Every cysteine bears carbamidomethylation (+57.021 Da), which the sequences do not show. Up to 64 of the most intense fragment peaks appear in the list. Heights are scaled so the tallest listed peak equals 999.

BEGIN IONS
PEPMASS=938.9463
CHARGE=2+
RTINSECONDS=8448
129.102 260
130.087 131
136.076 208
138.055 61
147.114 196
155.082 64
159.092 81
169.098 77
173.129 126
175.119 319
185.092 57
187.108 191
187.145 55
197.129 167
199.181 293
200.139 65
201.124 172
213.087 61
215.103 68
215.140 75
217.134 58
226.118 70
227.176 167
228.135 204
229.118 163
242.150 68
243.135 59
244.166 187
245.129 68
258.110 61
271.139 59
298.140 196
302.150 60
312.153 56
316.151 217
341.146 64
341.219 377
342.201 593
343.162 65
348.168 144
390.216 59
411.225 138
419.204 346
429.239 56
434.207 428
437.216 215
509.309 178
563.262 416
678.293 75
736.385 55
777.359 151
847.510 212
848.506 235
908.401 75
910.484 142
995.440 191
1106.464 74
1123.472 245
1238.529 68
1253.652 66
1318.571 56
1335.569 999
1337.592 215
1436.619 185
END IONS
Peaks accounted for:
y(1) +R: 175.119
y(5): 563.262
y(6) +D: 678.293
y(7) +V: 777.359
y(8) +M: 908.401
y(9) +S: 995.440
y(11) +DQ: 1238.529
y(12) +P: 1335.569
y(13) +T: 1436.619
b(2) +LL: 227.176
b(3) +D: 342.201
y(10)-NH3: 1106.464
b(7)-H2O: 736.385
a(2): 199.181
internal DVT-H2O: 298.140
internal DVT: 316.151
internal PDQ: 341.146
internal LDVT: 429.239
Sequence: LLDVTPDQSMVDEGMAR [0.99]
Modified residues: none; Monoisotopic mass: 1875.8706 Da; Intensity explained: 40%; Cleavages seen: 11 of 16; Protein's organism: Homo sapiens; Measured neutral mass: 1875.878 Da; Residues whose order the peaks leave open: D7-Q8, E13-A16

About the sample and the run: The sample material stems from Homo sapiens. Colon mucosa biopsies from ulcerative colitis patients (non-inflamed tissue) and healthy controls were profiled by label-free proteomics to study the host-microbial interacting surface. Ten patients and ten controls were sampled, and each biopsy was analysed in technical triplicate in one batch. The sample: material: colon mucosa biopsy (sigmoid); clinical group: healthy control; method: nanoLC C18, Q Exactive Plus, positive DDA, label-free. For these spectra the fragmentation method was HCD.